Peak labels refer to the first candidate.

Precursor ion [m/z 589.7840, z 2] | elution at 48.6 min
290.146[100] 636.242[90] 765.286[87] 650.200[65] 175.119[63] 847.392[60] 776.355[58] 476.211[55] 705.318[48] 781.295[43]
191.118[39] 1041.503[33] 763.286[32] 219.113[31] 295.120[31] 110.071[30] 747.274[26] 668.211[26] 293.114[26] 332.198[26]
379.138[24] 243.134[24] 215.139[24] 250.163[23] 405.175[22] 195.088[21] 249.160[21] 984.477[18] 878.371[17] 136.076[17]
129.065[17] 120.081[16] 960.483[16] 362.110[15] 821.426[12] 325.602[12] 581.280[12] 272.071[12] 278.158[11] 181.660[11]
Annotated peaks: y1 175.119, y7 821.426, y8 984.477, y9 1041.503, b2 195.088, b7 776.355, p-NH3 2+ 581.280, H immonium 110.071, Y immonium 136.076
Possible sequences:
#1 HGYSVTMVER (99%)
PTMs: none
Chemical formula: C50H79N15O16S
Calculated mass: 1177.5550 Da
Error: -1.3 ppm
Explained intensity: 20%
Bonds covered: 5 of 9
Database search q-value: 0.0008
Protein match: Uncharacterized protein Rv1260 (Rv1260, P9WM51)

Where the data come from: Species of origin: Mycobacterium tuberculosis H37Rv. Proteins were subjected to digestion with trypsin. What were the spectra measured on? Orbitrap Eclipse.